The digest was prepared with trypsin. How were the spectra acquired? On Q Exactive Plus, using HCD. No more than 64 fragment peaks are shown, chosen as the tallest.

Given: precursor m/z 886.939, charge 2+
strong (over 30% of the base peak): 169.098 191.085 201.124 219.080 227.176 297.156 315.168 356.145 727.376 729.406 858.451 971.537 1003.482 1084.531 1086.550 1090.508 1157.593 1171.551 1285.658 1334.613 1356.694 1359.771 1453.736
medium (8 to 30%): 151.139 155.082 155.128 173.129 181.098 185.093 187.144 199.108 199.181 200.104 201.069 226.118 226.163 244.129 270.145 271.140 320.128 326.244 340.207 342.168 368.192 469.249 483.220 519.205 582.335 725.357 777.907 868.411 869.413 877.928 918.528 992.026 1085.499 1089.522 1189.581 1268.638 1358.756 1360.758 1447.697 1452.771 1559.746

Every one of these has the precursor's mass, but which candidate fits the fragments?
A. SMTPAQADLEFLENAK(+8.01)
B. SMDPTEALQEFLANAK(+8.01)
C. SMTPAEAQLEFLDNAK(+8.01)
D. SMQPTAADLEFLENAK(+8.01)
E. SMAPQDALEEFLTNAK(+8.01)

A (SMTPAQADLEFLENAK(+8.01)). The counts of b and y ions that match are 17 for A, 5 for B, 10 for C, 12 for D and 5 for E.

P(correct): 99%
Ions assigned: [(155.128, "y1"), (226.163, "y2"), (340.207, "y3"), (469.249, "y4"), (582.335, "y5"), (729.406, "y6"), (858.451, "y7"), (971.537, "y8"), (1086.550, "y9"), (1157.593, "y10"), (1285.658, "y11"), (1356.694, "y12"), (1453.736, "y13"), (727.376, "y13^2+"), (777.907, "y14^2+"), (219.080, "b2"), (320.128, "b3"), (1268.638, "y11-NH3"), (201.069, "b2-H2O"), (191.085, "a2"), (877.928, "prec-H2O^2+"), (169.098, "int. PA"), (181.098, "int. TP-H2O"), (199.108, "int. TP"), (200.104, "int. AQ"), (270.145, "int. TPA"), (271.140, "int. AQA"), (297.156, "int. PAQ"), (368.192, "int. PAQA"), (483.220, "int. PAQAD")]